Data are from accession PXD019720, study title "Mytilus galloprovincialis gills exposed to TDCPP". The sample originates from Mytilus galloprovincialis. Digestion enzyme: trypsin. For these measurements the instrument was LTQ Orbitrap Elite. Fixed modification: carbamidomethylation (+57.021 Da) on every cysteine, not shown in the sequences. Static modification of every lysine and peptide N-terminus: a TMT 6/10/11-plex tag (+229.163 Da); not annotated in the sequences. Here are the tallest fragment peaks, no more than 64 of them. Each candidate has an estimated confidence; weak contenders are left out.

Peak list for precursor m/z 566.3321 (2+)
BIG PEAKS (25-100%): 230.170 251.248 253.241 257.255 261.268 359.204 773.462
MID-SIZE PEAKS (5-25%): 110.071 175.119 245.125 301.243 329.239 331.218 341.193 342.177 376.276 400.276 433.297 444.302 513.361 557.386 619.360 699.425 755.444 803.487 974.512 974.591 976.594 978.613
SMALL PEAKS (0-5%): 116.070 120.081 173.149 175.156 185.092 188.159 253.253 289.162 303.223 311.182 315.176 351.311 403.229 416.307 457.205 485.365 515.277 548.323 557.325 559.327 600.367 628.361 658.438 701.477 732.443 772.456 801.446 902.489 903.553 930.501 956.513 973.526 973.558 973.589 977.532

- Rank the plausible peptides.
  TLLTDPSR
Estimated confidence: probable

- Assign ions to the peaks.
  y1 = 175.119; whole tag = 230.170; y2-NH3 = 245.125; a1 = 303.223; b1 = 331.218; y3-H2O = 341.193; y3-NH3 = 342.177; y3 = 359.204; a2 = 416.307; b2 = 444.302; y4-NH3 = 457.205; precursor-H2O²⁺ = 557.325; b3 = 557.386; b4 = 658.438; b5-H2O = 755.444; b5 = 773.462; y7 = 801.446

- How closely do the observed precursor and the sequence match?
  The m/z calculates to 566.3322, so the error is -0.2 ppm.